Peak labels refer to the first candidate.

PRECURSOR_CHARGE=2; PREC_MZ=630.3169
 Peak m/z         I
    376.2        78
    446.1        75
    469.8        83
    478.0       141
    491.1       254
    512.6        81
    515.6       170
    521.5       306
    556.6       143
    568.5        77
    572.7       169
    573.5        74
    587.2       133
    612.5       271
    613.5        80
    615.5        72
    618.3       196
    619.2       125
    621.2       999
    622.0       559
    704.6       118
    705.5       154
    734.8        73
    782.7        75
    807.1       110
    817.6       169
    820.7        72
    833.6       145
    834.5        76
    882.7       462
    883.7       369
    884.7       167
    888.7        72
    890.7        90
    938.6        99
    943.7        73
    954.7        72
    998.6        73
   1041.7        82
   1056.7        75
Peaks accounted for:
m/z 478.0: y8++
m/z 512.6: y9-H2O++
m/z 521.5: y9++
m/z 556.6: b5
m/z 621.2: parent-H2O++
m/z 704.6: y6
m/z 817.6: y7
m/z 943.7: b8
m/z 954.7: y8
m/z 1041.7: y9
m/z 1056.7: b9
Candidate: FASHLEEELGK [secure, 99%]
Theoretical neutral mass: 1258.6194 Da; Error: -0.1 ppm; Bond coverage: 6 of 10; Protein match: GMP synthase [glutamine-hydrolyzing] (SELMODRAFT_93014, D8REZ5); Order not fixed by the main ion series: F1-A2, G10-K11

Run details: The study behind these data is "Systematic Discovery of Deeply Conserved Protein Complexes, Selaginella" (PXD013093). This one is from Selaginella moellendorffii. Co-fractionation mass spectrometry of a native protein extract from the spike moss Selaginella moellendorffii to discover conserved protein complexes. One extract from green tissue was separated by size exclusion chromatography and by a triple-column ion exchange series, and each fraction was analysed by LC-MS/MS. Native extract in Tris/NaCl/NP40 buffer; SEC or triple-column ion exchange (PolyWax, PolyWax, PolyCAT) HPLC fractionation; SP3 or ultrafiltration buffer exchange, reduction/alkylation, trypsin digest, C18 desalting; 75 min data-dependent LC-MS/MS on Orbitrap Fusion/Lumos. Sample details: run type: fraction series; material: green tissue; extract: native protein extract, size exclusion chromatography; fraction: SEC fraction 20. Protein digestion was performed with trypsin. These spectra were measured on Orbitrap Fusion Lumos. Fragments were measured at unit resolution, so match them within 0.5 m/z.